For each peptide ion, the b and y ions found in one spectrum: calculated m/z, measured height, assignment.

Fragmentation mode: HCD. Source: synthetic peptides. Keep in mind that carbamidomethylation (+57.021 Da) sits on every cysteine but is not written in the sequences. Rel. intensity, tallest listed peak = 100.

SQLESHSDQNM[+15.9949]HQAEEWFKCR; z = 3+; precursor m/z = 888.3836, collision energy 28
- 175.119 17 [y1]
- 216.098 100 [b2]
- 329.182 24 [b3]
- 335.150 12 [y2]
- 610.313 17 [y4]
- 627.290 14 [y9 2+]
- 682.315 19 [b6]
- 695.820 38 [y10 2+]
- 705.789 16 [b12 2+]
- 769.818 50 [b13 2+]
- 796.392 23 [y5]
- 805.337 40 [b14 2+]
- 884.374 40 [b8]
- 890.388 43 [y13 2+]
- 925.435 37 [y6]
- 991.418 52 [y15 2+]
- 1059.947 58 [y16 2+]
- 1103.463 66 [y17 2+]
- 1125.515 46 [y8]
- 1167.984 54 [y18 2+]
- 1224.526 48 [y19 2+]

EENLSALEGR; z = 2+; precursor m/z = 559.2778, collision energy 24
- 175.119 1 [y1]
- 232.140 13 [y2]
- 259.092 12 [b2]
- 361.183 20 [y3]
- 373.135 14 [b3]
- 373.214 1 [y7 2+]
- 430.235 3 [y8 2+]
- 474.267 26 [y4]
- 486.219 6 [b4]
- 494.757 1 [y9 2+]
- 545.304 40 [y5]
- 573.251 2 [b5]
- 632.336 100 [y6]
- 644.289 1 [b6]
- 745.420 14 [y7]
- 757.373 1 [b7]
- 859.463 23 [y8]
- 886.415 1 [b8]
- 988.506 1 [y9]

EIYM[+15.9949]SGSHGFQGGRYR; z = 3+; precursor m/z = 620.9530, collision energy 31
- 175.119 12 [y1]
- 243.134 13 [b2]
- 276.156 3 [y4 2+]
- 406.197 4 [b3]
- 470.741 15 [y8 2+]
- 539.271 11 [y9 2+]
- 582.786 10 [y10 2+]
- 611.297 44 [y11 2+]
- 654.813 100 [y12 2+]
- 728.331 44 [y13 2+]
- 736.385 3 [y6]
- 809.863 55 [y14 2+]

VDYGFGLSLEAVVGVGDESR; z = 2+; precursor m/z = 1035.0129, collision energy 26
- 175.119 4 [y1]
- 215.103 2 [b2]
- 262.151 9 [y2]
- 378.166 1 [b3]
- 391.194 11 [y3]
- 435.187 6 [b4]
- 506.221 8 [y4]
- 563.242 73 [y5]
- 582.256 12 [b5]
- 639.277 7 [b6]
- 662.310 12 [y6]
- 719.332 100 [y7]
- 752.361 21 [b7]
- 817.923 3 [y16 2+]
- 818.400 71 [y8]
- 839.393 8 [b8]
- 846.434 2 [y17 2+]
- 917.469 34 [y9]
- 927.965 8 [y18 2+]
- 952.477 5 [b9]
- 988.506 42 [y10]
- 1081.520 8 [b10]
- 1117.548 46 [y11]
- 1152.557 13 [b11]
- 1230.632 28 [y12]
- 1251.626 13 [b12]
- 1317.664 59 [y13]
- 1350.694 6 [b13]
- 1407.715 2 [b14]
- 1430.749 9 [y14]
- 1487.770 24 [y15]
- 1506.784 3 [b15]
- 1634.838 2 [y16]
- 1691.860 2 [y17]

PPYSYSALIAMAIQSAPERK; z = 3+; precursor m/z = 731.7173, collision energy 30
- 147.113 8 [y1]
- 195.113 2 [b2]
- 265.158 2 [y4 2+]
- 303.214 8 [y2]
- 344.193 7 [y6 2+]
- 358.176 8 [b3]
- 408.222 13 [y7 2+]
- 445.208 6 [b4]
- 464.764 16 [y8 2+]
- 500.283 9 [y9 2+]
- 529.309 50 [y4]
- 565.803 13 [y10 2+]
- 600.346 42 [y5]
- 608.271 7 [b5]
- 687.378 89 [y6]
- 695.304 6 [b6]
- 714.406 4 [y13 2+]
- 766.341 22 [b7]
- 815.437 100 [y7]
- 879.425 61 [b8]
- 918.488 7 [y17 2+]
- 928.521 41 [y8]
- 992.509 33 [b9]
- 999.558 27 [y9]
- 1000.019 5 [y18 2+]
- 1048.546 10 [y19 2+]
- 1063.546 53 [b10]
- 1130.599 15 [y10]
- 1194.586 8 [b11]
- 1201.636 13 [y11]
- 1265.623 20 [b12]
- 1314.720 3 [y12]
- 1378.708 4 [b13]

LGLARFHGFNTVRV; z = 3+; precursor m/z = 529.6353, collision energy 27
- 118.086 1 [y1]
- 171.113 9 [b2]
- 256.171 1 [b5 2+]
- 274.187 1 [y2]
- 284.197 3 [b3]
- 294.677 1 [y5 2+]
- 355.234 1 [b4]
- 373.256 4 [y3]
- 396.722 1 [y7 2+]
- 398.235 27 [b7 2+]
- 426.746 27 [b8 2+]
- 465.251 4 [y8 2+]
- 474.303 9 [y4]
- 500.280 14 [b9 2+]
- 511.335 1 [b5]
- 538.785 2 [y9 2+]
- 557.301 8 [b10 2+]
- 588.346 26 [y5]
- 607.825 3 [b11 2+]
- 616.836 6 [y10 2+]
- 652.355 30 [y11 2+]
- 657.359 1 [b12 2+]
- 658.404 3 [b6]
- 708.897 28 [y12 2+]
- 735.410 9 [b13 2+]
- 735.415 9 [y6]
- 737.407 100 [y13 2+]
- 792.436 24 [y7]
- 795.462 6 [b7]
- 852.484 1 [b8]
- 1076.564 1 [y9]